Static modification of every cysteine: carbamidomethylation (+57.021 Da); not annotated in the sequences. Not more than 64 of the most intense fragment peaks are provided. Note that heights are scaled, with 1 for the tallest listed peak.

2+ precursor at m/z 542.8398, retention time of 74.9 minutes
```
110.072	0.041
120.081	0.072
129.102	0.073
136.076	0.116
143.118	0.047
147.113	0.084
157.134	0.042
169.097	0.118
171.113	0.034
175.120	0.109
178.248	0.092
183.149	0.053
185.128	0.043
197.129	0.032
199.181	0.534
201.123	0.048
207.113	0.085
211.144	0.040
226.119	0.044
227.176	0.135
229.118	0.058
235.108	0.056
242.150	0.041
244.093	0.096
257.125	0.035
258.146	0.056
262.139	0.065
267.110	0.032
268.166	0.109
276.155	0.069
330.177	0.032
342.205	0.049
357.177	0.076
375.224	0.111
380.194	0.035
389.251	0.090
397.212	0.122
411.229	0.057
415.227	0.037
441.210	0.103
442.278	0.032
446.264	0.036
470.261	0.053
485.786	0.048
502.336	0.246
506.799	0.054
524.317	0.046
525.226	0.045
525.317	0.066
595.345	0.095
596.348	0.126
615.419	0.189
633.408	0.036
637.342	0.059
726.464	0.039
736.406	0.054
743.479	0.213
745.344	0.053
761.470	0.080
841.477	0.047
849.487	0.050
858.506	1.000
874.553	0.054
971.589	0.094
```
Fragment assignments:
* 175.120 = y1
* 199.181 = a2
* 201.123 = internal ID-CO
* 227.176 = b2
* 229.118 = internal ID
* 242.150 = internal QI
* 244.093 = internal DQ
* 342.205 = b3
* 357.177 = internal IDQ
* 389.251 = y3
* 470.261 = b4
* 502.336 = y4
* 615.419 = y5
* 743.479 = y6
* 841.477 = y7-NH3
* 858.506 = y7
* 971.589 = y8
ID: LIDQIITLR [0.99]
Modifications: none
Formula: C49H89N13O14
Theoretical neutral mass: 1083.6652 Da
Explained intensity: 51%
Bonds covered: 7 of 8
Order not shown by the fragments: T7-L8

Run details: In terms of species, the sample is from Moorella thermoacetica ATCC 39073. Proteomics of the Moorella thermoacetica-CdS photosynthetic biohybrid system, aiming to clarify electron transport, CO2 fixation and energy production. Recorded for this sample: strain: ATCC 39073. Digestion of the proteins employed trypsin. Measured on Orbitrap Fusion Lumos (HCD).